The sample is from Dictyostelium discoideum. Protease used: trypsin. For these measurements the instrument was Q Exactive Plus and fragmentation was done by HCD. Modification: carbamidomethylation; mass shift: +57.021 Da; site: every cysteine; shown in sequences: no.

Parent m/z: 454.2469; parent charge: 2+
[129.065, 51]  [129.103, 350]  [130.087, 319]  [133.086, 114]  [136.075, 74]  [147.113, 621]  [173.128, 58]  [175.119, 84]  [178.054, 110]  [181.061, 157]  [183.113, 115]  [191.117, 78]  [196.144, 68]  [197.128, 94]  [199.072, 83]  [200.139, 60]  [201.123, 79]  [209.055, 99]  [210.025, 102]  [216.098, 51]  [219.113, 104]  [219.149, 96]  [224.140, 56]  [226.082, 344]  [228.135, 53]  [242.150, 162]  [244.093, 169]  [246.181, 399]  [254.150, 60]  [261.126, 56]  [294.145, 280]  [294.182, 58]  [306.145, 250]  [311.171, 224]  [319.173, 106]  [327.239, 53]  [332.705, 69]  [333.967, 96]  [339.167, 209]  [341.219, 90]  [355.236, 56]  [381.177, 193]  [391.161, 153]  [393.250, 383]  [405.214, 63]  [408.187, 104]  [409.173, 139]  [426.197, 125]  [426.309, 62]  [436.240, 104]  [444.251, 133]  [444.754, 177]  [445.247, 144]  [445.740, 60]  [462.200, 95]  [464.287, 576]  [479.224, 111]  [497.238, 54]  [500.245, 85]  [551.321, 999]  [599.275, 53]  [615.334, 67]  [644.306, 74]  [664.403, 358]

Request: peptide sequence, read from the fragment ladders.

The precursor ion (m/z 454.2469, charge 2+) has a neutral mass of 906.479 Da.

We read the y series from the C-terminus, starting from water plus a proton (19.018):
y1 147.113: +128.095 = K
y2 246.181: +99.068 = V
y3 393.250: +147.069 = F
y4 464.287: +71.037 = A
y5 551.321: +87.034 = S
y6 664.403: +113.082 = L/I
Interval from the last y ion to the full peptide (MH+): 243.08 = a gap, perhaps D + Q, or E + N, or G + W

Partial sequence: (243.08 Da)LSAFVK. Mass does not tell L from I, so L stands for either.

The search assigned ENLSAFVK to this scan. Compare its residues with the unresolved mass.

Gap 243.08 -> EN (243.086)
Total: 906.481 Da calculated, 906.479 Da from the precursor.

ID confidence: near certain, 99%
Peak annotations: 129.103 -> y1-H2O+; 130.087 -> y1-NH3+; 147.113 -> y1+; 173.128 -> internal LS-CO; 183.113 -> internal LS-H2O; 191.117 -> internal AF-CO; 200.139 -> internal NL-CO; 201.123 -> internal LS; 216.098 -> a2+; 219.113 -> internal AF; 226.082 -> b2-H2O+; 228.135 -> internal NL; 244.093 -> b2+; 246.181 -> y2+; 306.145 -> internal SAF; 332.705 -> y6++; 339.167 -> b3-H2O+; 393.250 -> y3+; 405.214 -> internal SAFV; 426.197 -> b4-H2O+; 445.247 -> precursor-H2O++; 464.287 -> y4+; 497.238 -> b5-H2O+; 551.321 -> y5+; 644.306 -> b6-H2O+; 664.403 -> y6+